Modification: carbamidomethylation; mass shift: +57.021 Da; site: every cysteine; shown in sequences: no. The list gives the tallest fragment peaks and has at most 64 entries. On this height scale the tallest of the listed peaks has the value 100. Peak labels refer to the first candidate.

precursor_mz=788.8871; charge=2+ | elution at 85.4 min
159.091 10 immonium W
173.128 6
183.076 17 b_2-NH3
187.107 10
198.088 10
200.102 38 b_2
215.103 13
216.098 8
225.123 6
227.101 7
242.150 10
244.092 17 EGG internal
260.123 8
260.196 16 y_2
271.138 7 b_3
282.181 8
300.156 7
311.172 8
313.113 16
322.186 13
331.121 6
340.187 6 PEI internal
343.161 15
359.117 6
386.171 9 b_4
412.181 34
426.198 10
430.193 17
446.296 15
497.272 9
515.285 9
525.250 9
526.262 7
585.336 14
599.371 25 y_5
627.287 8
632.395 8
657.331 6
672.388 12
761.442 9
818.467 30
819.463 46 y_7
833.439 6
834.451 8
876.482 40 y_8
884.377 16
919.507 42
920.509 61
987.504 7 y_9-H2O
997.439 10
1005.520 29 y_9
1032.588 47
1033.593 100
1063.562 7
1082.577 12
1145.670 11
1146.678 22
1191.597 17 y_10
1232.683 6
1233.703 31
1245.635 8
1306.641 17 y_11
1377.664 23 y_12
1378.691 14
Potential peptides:
1) AQADWEGGYPEIIK, 0.99
Mods: none
Chemical formula: C72H105N17O23
Calculated monoisotopic mass: 1575.7569 Da
Precursor mass error: +1.7 ppm
Explained intensity: 30%
Bond coverage: 8 of 13
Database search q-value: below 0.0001
Source protein: tRNA (cytosine(34)-C(5))-methyltransferase (Nsun2, A0A8C2LF44)
Location: 28-41
Species: Cricetulus griseus
Measured neutral mass: 1575.760 Da
Order taken from the database: A1-Q2, G8-Y9, P10-I12, I13-K14
Looks chimeric with: VDQSILTGESVSVIK (2+), giving b_2 215.103, b_3 343.161, b_4 430.193, y_4 446.296, y_6 632.395, y_7 761.442, y_9 919.507, y_10 1032.588, y_11 1145.670

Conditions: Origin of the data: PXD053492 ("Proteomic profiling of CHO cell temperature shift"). The biological source of the sample is Cricetulus griseus. Sample details: strain: CHO-K1 (monoclonal antibody producing); material: cells; medium: SFM-II; treatment: temperature shift to 31 °C. Protein cleavage by trypsin. Spectra were recorded on Orbitrap Eclipse using HCD fragmentation.